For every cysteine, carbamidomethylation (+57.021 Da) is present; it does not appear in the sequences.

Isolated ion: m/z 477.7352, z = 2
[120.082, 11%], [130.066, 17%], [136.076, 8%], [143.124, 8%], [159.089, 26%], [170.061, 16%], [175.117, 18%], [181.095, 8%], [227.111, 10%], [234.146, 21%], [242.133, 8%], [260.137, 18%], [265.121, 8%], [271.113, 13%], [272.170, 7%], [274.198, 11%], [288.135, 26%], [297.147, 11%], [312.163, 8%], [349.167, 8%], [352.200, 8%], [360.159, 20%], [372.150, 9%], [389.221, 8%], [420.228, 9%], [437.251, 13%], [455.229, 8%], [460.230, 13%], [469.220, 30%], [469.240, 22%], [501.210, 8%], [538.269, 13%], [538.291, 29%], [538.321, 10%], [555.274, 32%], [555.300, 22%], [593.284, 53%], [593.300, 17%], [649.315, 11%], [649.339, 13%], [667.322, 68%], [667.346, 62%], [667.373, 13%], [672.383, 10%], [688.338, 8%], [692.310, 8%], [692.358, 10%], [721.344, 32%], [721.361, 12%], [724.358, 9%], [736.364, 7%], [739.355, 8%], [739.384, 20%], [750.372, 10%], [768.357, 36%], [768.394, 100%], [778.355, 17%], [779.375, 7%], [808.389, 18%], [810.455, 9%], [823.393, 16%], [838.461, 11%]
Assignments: 136.08: imm. Y | 159.09: imm. W | 175.12: y1 | 260.14: a2 | 288.14: b2 | 420.23: y3-NH3 | 437.25: y3 | 469.22: prec-NH3²⁺ | 538.29: y4 | 649.34: y5-H2O | 667.35: y5 | 750.37: y6-H2O | 768.39: y6
Assignment: WTETYVR (confidence 0.99)
Modified residues: none; Molecular formula: C44H63N11O13; Calculated mass: 953.4607 Da; Error: -5.1 ppm; Matched intensity: 33%; Species: Homo sapiens; Observed mass: 953.456 Da; Stretches of unproven order: Y5-V6

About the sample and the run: The biological source of the sample is Homo sapiens. Recorded for this sample: strain: 201B7 induced pluripotent stem cell line (passage 32); material: cell lysate tryptic digest. Cleavage enzyme: trypsin. Recorded on TripleTOF 5600.